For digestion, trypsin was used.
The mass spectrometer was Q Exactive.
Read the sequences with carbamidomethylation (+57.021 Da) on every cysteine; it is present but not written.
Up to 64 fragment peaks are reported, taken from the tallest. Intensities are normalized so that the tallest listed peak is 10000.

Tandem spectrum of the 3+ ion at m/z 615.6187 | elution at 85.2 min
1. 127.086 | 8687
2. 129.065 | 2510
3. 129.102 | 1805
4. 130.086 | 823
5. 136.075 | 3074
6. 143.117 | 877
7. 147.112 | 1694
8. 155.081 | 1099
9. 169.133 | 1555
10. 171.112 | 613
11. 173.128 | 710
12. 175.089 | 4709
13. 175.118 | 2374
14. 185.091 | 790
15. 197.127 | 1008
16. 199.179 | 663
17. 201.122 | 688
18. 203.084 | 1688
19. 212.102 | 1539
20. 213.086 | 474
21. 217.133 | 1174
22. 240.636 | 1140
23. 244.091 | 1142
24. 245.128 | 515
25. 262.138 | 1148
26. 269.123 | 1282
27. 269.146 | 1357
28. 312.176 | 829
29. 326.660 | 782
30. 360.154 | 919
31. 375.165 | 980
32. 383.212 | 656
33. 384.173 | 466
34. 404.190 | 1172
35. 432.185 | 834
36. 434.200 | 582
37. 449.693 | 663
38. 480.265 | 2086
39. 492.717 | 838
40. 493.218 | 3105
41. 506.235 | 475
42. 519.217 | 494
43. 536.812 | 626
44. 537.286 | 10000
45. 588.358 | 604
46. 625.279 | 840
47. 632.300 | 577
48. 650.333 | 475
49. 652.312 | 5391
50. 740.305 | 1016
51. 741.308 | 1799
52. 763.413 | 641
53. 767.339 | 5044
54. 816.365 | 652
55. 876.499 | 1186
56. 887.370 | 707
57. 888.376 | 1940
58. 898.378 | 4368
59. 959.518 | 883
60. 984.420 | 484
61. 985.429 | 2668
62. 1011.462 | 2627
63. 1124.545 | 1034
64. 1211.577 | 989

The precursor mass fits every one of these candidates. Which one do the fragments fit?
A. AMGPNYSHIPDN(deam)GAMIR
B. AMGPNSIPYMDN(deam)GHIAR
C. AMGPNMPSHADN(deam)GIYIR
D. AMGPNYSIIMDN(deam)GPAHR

Chosen: D (AMGPNYSIIMDN(deam)GPAHR). How many b and y ions match? 4 for A, 2 for B, 2 for C and 18 for D.

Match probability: 0.99
Peak assignments: 127.086: GP-CO internal, 136.075: imm Y, 155.081: GP internal, 173.128: SI-CO internal, 175.089: a2, 175.118: y1, 201.122: SI internal, 203.084: b2, 212.102: PN internal, 240.636: y4++, 269.123: GPN internal, 269.146: y5++, 312.176: y2, 326.660: y6++, 360.154: IMD internal, 375.165: y7-H2O++, 383.212: y3, 384.173: y7++, 432.185: GPNY internal, 449.693: y8++, 480.265: y4, 506.235: y9++, 537.286: y5, 652.312: y6, 767.339: y7, 816.365: b8-H2O, 898.378: y8, 1011.462: y9, 1124.545: y10, 1211.577: y11